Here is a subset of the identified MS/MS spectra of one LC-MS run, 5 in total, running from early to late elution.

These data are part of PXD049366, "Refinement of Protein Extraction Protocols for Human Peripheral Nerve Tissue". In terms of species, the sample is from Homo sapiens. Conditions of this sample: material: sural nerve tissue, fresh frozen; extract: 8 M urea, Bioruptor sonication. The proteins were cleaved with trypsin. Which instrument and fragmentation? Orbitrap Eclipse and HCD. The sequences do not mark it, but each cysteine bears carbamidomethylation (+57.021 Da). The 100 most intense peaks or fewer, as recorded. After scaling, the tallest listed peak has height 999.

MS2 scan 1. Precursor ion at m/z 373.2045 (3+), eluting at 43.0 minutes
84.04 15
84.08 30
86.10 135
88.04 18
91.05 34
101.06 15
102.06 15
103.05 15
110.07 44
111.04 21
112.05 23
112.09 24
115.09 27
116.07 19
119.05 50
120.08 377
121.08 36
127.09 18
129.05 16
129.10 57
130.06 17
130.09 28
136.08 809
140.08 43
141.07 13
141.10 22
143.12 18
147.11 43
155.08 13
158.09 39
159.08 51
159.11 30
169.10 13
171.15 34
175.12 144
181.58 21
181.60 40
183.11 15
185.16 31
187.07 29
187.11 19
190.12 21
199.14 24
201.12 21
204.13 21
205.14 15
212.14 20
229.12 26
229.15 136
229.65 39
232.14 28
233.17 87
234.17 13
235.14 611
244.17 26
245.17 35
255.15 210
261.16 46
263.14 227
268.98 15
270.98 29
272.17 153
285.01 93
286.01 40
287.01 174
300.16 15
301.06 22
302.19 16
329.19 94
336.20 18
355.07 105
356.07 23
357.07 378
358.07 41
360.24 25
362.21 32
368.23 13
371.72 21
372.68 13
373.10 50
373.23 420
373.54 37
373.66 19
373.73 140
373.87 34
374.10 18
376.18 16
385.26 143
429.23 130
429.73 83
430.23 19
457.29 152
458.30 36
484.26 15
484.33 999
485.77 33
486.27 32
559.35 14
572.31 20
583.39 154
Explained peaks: 84.08 imm(K-17), 86.10 imm(L/I), 88.04 imm(D), 112.09 imm(R-17), 120.08 imm(F), 121.08 imm(F) 13C, 129.10 y(1)-18, 130.09 y(1)-17, 147.11 y(1), 229.15 y(4)^2+, 229.65 y(4)^2+ 13C, 233.17 a(2), 234.17 a(2) 13C, 261.16 b(2), 336.20 y(6)^2+, 360.24 y(3), 376.18 b(3), 429.23 y(8)^2+, 429.73 y(8)^2+ 13C, 430.23 y(8)^2+ 13C2, 457.29 y(4), 458.30 y(4) 13C, 485.77 y(9)^2+, 486.27 y(9)^2+ 13C, 572.31 y(5)
Peptide: FLDAVDPGRK (confident, 99%)
PTMs: none; Elemental formula: C50H80N14O15; Explained intensity: 21%; Source protein: Spectrin alpha chain, erythrocytic 1 (SPTA1, P02549); Precursor neutral mass: 1116.592 Da

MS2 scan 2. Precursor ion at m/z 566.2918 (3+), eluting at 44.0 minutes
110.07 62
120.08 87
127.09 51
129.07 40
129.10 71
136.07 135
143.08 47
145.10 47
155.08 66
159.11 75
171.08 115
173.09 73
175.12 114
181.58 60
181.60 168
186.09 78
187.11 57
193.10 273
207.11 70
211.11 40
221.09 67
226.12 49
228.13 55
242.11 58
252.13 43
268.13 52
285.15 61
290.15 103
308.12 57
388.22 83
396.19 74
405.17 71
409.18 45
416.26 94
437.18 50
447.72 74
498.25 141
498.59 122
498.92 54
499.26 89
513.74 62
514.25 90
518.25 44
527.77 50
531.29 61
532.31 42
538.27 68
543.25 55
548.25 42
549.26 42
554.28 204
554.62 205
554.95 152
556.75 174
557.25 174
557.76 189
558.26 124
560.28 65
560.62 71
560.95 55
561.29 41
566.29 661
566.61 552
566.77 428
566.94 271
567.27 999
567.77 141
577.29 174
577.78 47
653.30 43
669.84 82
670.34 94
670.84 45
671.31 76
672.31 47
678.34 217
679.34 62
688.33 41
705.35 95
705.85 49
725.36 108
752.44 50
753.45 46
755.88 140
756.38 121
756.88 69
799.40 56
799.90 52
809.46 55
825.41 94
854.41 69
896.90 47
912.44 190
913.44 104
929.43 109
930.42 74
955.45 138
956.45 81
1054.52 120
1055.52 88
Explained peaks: 110.07 imm(H), 159.11 a(2), 175.12 y(1), 187.11 b(2), 285.15 GQV internal, 416.26 y(4), 527.77 y(10)^2+, 531.29 y(5), 560.28 prec-18^3+, 560.62 prec-18^3+ 13C, 560.95 prec-18^3+ 13C2, 561.29 prec-18^3+ 13C3, 566.29 prec^3+, 577.29 y(11)^2+, 669.84 y(13)^2+, 670.34 y(13)^2+ 13C, 670.84 y(13)^2+ 13C2, 705.35 y(14)^2+, 705.85 y(14)^2+ 13C, 725.36 y(7), 755.88 y(15)^2+, 756.38 y(15)^2+ 13C, 756.88 y(15)^2+ 13C2, 799.40 y(16)^2+, 799.90 y(16)^2+ 13C, 854.41 y(8), 955.45 y(9), 956.45 y(9) 13C, 1054.52 y(10), 1055.52 y(10) 13C
Peptide: VSTAGQVVTEGHDAGLR (confident, 99%)
PTMs: none; Elemental formula: C70H117N23O26; Explained intensity: 27%; Source protein: Periaxin (PRX, Q9BXM0); Precursor neutral mass: 1695.854 Da

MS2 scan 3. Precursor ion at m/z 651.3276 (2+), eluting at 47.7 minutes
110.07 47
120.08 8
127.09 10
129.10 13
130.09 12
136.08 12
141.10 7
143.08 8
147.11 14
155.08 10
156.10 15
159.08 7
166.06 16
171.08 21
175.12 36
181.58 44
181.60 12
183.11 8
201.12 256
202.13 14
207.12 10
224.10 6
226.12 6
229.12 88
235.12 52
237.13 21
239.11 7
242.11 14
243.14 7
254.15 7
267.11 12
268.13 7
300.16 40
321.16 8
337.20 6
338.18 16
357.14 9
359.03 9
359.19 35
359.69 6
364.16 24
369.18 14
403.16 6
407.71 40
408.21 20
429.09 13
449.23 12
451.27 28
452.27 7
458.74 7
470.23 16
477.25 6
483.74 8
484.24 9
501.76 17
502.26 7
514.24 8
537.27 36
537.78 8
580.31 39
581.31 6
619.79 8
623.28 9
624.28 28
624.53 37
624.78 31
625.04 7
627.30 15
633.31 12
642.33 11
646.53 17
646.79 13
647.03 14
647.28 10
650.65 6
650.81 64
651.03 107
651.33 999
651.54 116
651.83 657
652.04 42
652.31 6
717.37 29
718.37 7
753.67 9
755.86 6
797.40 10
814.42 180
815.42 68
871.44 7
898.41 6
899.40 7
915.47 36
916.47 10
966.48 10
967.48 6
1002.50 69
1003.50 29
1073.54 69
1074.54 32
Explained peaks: 110.07 imm(H), 136.08 imm(Y), 159.08 AS internal, 175.12 y(1), 201.12 a(2), 202.13 a(2) 13C, 207.12 PH-28 internal, 229.12 b(2), 235.12 PH internal, 239.11 HE-28 internal, 243.14 EL internal, 267.11 HE internal, 300.16 b(3), 321.16 y(2)-17, 338.18 y(2), 359.19 y(5)^2+, 359.69 y(5)^2+ 13C, 364.16 PHE internal, 369.18 b(4)-18, 407.71 y(6)^2+, 408.21 y(6)^2+ 13C, 449.23 y(7)-18^2+, 451.27 y(3), 452.27 y(3) 13C, 470.23 b(5)-18, 477.25 PHEL internal, 501.76 y(8)^2+, 502.26 y(8)^2+ 13C, 537.27 y(9)^2+, 537.78 y(9)^2+ 13C, 580.31 y(4), 581.31 y(4) 13C, 642.33 prec-18^2+, 651.33 prec^2+, 651.83 prec^2+ 13C, 717.37 y(5), 718.37 y(5) 13C, 797.40 y(6)-17, 814.42 y(6), 815.42 y(6) 13C, 915.47 y(7), 916.47 y(7) 13C, 1002.50 y(8), 1003.50 y(8) 13C, 1073.54 y(9), 1074.54 y(9) 13C
Peptide: DIASTPHELYR (confident, 99%)
PTMs: none; Elemental formula: C57H88N16O19; Explained intensity: 77%; Source protein: Collagen alpha-2(VI) chain (COL6A2, P12110); Precursor neutral mass: 1300.641 Da

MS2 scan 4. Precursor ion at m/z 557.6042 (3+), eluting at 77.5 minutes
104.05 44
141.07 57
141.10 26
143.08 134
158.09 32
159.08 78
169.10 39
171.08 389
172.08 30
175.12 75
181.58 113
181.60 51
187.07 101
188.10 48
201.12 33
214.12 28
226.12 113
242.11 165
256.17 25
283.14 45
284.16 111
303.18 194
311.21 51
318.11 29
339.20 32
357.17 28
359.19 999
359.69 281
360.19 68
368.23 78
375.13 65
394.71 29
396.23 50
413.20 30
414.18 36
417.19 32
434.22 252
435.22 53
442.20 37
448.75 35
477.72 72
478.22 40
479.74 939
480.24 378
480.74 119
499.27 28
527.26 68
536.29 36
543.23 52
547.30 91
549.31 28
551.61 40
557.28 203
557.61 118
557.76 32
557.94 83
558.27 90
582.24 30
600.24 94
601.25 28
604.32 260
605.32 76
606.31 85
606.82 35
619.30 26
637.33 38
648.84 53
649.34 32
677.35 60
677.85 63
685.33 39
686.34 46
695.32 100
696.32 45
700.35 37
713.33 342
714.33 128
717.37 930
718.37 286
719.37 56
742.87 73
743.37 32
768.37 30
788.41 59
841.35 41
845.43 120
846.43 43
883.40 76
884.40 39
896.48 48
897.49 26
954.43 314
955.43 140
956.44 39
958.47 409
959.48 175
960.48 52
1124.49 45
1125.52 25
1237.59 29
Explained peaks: 104.05 imm(M), 141.10 PA-28 internal, 143.08 P[Oxidation]G-28 internal, 158.09 y(1)-17, 159.08 a(2), 169.10 PA internal, 171.08 P[Oxidation]G internal, 172.08 P[Oxidation]G internal 13C, 175.12 y(1), 187.07 b(2), 226.12 GPA internal, 242.11 P[Oxidation]GA internal, 283.14 GPAG internal, 284.16 GIP[Oxidation] internal, 303.18 y(3), 318.11 b(3), 339.20 PAGI internal, 359.19 y(7)^2+, 359.69 y(7)^2+ 13C, 360.19 y(7)^2+ 13C2, 375.13 b(4), 394.71 y(8)^2+, 417.19 y(4)-17, 434.22 y(4), 435.22 y(4) 13C, 479.74 y(10)^2+, 480.24 y(10)^2+ 13C, 480.74 y(10)^2+ 13C2, 536.29 y(11)^2+, 543.23 b(6), 547.30 y(5), 557.61 prec^3+, 557.94 prec^3+ 13C, 582.24 b(7)-18, 600.24 b(7), 601.25 b(7) 13C, 604.32 y(6), 605.32 y(6) 13C, 648.84 y(14)^2+, 649.34 y(14)^2+ 13C, 677.35 y(15)^2+, 677.85 y(15)^2+ 13C, 685.33 a(8), 695.32 b(8)-18, 696.32 b(8)-18 13C, 700.35 y(7)-17, 713.33 b(8), 714.33 b(8) 13C, 717.37 y(7), 718.37 y(7) 13C, 719.37 y(7) 13C2, 742.87 y(16)^2+, 743.37 y(16)^2+ 13C, 788.41 y(8), 845.43 y(9), 846.43 y(9) 13C, 883.40 b(10), 884.40 b(10) 13C, 954.43 b(11), 955.43 b(11) 13C, 956.44 b(11) 13C2, 958.47 y(10), 959.48 y(10) 13C, 960.48 y(10) 13C2, 1124.49 b(13), 1237.59 b(14)
Peptide: GEMGPAGIP[Oxidation]GAP[Oxidation]GLMGAR (confident, 99%)
PTMs: oxidation on P9 and oxidation on P12; Elemental formula: C69H115N21O23S2; Explained intensity: 85%; Source protein: Collagen alpha-1(III) chain (COL3A1, P02461); Precursor neutral mass: 1669.791 Da

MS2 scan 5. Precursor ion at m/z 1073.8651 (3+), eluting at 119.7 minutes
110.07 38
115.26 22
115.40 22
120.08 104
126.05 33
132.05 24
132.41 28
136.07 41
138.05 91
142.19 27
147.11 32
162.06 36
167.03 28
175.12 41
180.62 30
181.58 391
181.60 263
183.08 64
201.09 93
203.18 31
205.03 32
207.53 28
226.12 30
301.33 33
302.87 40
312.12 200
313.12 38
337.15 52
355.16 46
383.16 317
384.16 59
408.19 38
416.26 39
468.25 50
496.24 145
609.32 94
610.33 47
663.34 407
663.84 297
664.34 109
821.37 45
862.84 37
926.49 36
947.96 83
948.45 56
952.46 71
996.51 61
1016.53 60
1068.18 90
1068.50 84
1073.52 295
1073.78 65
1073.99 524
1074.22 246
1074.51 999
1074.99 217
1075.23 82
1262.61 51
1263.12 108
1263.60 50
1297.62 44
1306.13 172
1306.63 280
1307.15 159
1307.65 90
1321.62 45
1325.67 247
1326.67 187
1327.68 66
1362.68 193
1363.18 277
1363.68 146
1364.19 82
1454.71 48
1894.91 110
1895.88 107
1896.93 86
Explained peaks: 110.07 imm(H), 136.07 imm(Y), 175.12 y(1), 183.08 b(2), 201.09 AE internal, 312.12 b(3), 313.12 b(3) 13C, 355.16 a(4), 383.16 b(4), 384.16 b(4) 13C, 416.26 y(4), 468.25 a(5), 496.24 b(5), 609.32 b(6), 610.33 b(6) 13C, 663.34 y(13)^2+, 663.84 y(13)^2+ 13C, 664.34 y(13)^2+ 13C2, 947.96 b(17)^2+, 1016.53 y(10), 1068.18 prec-17^3+, 1262.61 y(23)^2+, 1263.12 y(23)^2+ 13C, 1297.62 y(24)-17^2+, 1306.13 y(24)^2+, 1306.63 y(24)^2+ 13C, 1325.67 y(13), 1326.67 y(13) 13C, 1327.68 y(13) 13C2, 1362.68 y(25)^2+, 1363.18 y(25)^2+ 13C, 1363.68 y(25)^2+ 13C2, 1454.71 y(14), 1894.91 b(17)
Peptide: [Gln->pyro-Glu]-QAEAILSNQEYTLAHLEPPDSLEAAEAGIR (probable, 90%)
PTMs: cyclisation to pyroglutamate on the N-terminus; Elemental formula: C140H219N37O50; Explained intensity: 47%; Source protein: Spectrin beta chain, erythrocytic (SPTB, P11277); Precursor neutral mass: 3218.573 Da